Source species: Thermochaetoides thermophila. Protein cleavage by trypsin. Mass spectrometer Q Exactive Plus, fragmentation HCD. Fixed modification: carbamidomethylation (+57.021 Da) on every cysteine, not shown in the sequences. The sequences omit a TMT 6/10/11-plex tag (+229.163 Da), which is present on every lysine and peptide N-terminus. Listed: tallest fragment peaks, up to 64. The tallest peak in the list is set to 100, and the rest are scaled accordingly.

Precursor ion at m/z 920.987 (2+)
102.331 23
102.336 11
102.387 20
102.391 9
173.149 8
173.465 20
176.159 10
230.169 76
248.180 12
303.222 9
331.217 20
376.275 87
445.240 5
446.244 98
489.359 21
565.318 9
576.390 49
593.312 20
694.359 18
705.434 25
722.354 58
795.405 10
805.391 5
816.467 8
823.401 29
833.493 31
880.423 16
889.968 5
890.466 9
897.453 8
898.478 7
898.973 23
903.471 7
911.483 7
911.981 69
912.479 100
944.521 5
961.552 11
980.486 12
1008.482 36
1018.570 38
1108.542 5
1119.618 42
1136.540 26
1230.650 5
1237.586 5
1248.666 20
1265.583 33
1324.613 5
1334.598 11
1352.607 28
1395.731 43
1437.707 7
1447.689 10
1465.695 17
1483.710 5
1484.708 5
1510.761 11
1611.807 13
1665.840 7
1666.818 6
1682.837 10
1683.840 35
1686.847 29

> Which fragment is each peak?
[(912.479, "parent-NH3²⁺"), (446.244, "b2"), (376.275, "y1"), (230.169, "intact tag"), (911.981, "parent-H2O²⁺"), (722.354, "b4"), (576.390, "y3"), (1395.731, "y10"), (1119.618, "y8"), (1018.570, "y7"), (1008.482, "b7"), (1265.583, "b9"), (833.493, "y5"), (823.401, "b5"), (1352.607, "b10"), (1136.540, "b8"), (705.434, "y4"), (489.359, "y2"), (593.312, "b3"), (331.217, "b1"), (1248.666, "y9"), (694.359, "a4"), (1465.695, "b11"), (880.423, "b6"), (980.486, "a7"), (1510.761, "y11"), (961.552, "y6"), (1334.598, "b10-H2O"), (1447.689, "b11-H2O"), (795.405, "a5"), (303.222, "a1"), (565.318, "a3"), (816.467, "y5-NH3"), (1437.707, "a11"), (1324.613, "a10"), (944.521, "y6-NH3"), (1108.542, "a8"), (1237.586, "a9"), (1230.650, "y9-H2O"), (805.391, "b5-H2O")]

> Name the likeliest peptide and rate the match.
TDFETGQQESIK
Estimated probability: 0.99